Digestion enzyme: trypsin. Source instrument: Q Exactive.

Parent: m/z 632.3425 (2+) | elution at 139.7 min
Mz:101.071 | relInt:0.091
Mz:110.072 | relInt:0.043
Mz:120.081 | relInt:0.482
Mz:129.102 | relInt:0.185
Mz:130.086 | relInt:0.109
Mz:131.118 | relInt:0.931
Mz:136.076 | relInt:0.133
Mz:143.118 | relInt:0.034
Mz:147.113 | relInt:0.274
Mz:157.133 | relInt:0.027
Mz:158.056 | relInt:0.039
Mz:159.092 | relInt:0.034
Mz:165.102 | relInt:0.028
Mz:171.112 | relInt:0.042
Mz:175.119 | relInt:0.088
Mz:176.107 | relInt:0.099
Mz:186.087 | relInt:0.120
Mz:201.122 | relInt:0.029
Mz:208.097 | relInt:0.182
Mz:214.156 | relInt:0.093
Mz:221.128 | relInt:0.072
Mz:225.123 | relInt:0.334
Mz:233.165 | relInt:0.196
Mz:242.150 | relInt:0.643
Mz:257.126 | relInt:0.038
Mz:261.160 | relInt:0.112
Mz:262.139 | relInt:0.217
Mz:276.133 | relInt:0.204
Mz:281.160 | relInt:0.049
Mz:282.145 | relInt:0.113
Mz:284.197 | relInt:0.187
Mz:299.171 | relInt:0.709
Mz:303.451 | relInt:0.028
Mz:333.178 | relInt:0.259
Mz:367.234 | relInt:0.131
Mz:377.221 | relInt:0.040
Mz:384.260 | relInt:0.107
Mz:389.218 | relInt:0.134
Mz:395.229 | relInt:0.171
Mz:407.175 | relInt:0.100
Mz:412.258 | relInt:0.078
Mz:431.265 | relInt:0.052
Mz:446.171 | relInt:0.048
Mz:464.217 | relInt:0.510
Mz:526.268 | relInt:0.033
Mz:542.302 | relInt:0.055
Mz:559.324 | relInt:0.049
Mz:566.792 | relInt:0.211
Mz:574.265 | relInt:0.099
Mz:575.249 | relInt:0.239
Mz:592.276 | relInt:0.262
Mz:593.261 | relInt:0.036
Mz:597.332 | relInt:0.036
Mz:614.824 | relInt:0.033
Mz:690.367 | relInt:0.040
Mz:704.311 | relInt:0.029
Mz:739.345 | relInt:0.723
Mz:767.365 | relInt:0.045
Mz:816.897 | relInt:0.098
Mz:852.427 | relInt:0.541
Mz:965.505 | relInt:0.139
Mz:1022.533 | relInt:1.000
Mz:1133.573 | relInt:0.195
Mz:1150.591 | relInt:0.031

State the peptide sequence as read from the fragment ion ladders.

The 2+ precursor at m/z 632.3425 corresponds to a neutral mass of 1262.670 Da.

y-ion series, C-terminus onward, starting at 19.018 (water plus a proton):
y1 147.113: +128.095 = K
y2 262.139: +115.026 = D
y3 333.178: +71.039 = A
y4 464.217: +131.039 = M
y5 592.276: +128.059 = Q
y6 739.345: +147.069 = F
y7 852.427: +113.082 = L/I
y8 965.505: +113.078 = L/I
y9 1022.533: +57.028 = G
y10 1150.591: +128.058 = Q
Going from the last y ion to the whole peptide (MH+): 113.09 = L/I

b ions in order from the N-terminus, measured from a proton (1.007):
b2 242.150: +241.143 = a gap that may be L/I + Q (this step gives no order)
b3 299.171: +57.021 = G
b4 412.258: +113.087 = L/I

matched_peptide = LQGLLFQMADK; calculated_mass = 1262.669 Da. The ladders do not distinguish L from I.

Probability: 99%
Explained peaks:
m/z 101.071: imm Q
m/z 120.081: imm F
m/z 129.102: y1-H2O
m/z 130.086: y1-NH3
m/z 143.118: GL-CO internal
m/z 147.113: y1
m/z 171.112: GL internal
m/z 186.087: QG internal
m/z 214.156: a2
m/z 225.123: b2-NH3
m/z 233.165: LF-CO internal
m/z 242.150: b2
m/z 261.160: LF internal
m/z 262.139: y2
m/z 276.133: FQ internal
m/z 281.160: b3-H2O
m/z 282.145: b3-NH3
m/z 284.197: GLL internal
m/z 299.171: b3
m/z 333.178: y3
m/z 384.260: a4
m/z 389.218: LFQ internal
m/z 395.229: b4-NH3
m/z 407.175: FQM internal
m/z 412.258: b4
m/z 431.265: GLLF internal
m/z 446.171: QMAD internal
m/z 464.217: y4
m/z 566.792: y10-H2O++
m/z 574.265: y5-H2O
m/z 575.249: y5-NH3
m/z 592.276: y5
m/z 739.345: y6
m/z 852.427: y7
m/z 965.505: y8
m/z 1022.533: y9
m/z 1133.573: y10-NH3
m/z 1150.591: y10